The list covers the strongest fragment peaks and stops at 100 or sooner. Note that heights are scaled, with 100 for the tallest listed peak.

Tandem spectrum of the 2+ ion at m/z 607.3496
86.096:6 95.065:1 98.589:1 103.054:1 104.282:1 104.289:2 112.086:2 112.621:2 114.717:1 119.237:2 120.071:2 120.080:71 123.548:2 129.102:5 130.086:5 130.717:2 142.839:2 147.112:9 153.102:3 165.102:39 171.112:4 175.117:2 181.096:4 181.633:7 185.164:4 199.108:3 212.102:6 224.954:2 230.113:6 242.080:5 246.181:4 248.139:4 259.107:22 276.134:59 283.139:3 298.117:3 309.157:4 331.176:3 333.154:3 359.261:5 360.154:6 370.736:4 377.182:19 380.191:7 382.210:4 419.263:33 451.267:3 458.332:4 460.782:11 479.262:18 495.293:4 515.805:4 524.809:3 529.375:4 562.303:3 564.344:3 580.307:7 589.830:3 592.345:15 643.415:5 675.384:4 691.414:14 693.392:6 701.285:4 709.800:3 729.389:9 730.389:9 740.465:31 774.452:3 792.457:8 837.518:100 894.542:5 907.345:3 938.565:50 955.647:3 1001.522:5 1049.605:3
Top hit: FQTPPNAVLVK (prob. 0.99)
Modified residues: none
Molecular formula: C57H92N14O15
Theoretical neutral mass: 1212.6867 Da
Mass error: -1.7 ppm
Order not shown by the fragments: F1-Q2
Interpreted peaks: 86.096 is Imm-L/I | 120.080 is Imm-F | 129.102 is y1-H2O | 130.086 is y1-NH3 | 147.112 is y1 | 171.112 is AV internal | 181.096 is TP-H2O internal | 199.108 is TP internal | 212.102 is PN internal | 230.113 is QT internal | 246.181 is y2 | 248.139 is a2 | 259.107 is b2-NH3 | 276.134 is b2 | 283.139 is PNA internal | 309.157 is PPN internal | 359.261 is y3 | 360.154 is b3-NH3 | 370.736 is y7^2 | 377.182 is b3 | 380.191 is PPNA internal | 382.210 is PNAV internal | 419.263 is y8^2 | 458.332 is y4 | 460.782 is y9-H2O^2 | 479.262 is PPNAV internal | 495.293 is PNAVL internal | 524.809 is y10-H2O^2 | 529.375 is y5 | 592.345 is PPNAVL internal | 643.415 is y6 | 740.465 is y7 | 837.518 is y8 | 938.565 is y9 | 1049.605 is y10-NH3

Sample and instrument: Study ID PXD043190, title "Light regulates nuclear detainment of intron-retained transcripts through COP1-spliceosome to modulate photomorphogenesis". Sample: Arabidopsis thaliana. Sample conditions: genotype: DCS2 overexpression (YFP tag); treatment: immunoprecipitation bait DCS2 (YFP tag). Proteins were digested with trypsin. Instrument and fragmentation method: Orbitrap Fusion, HCD.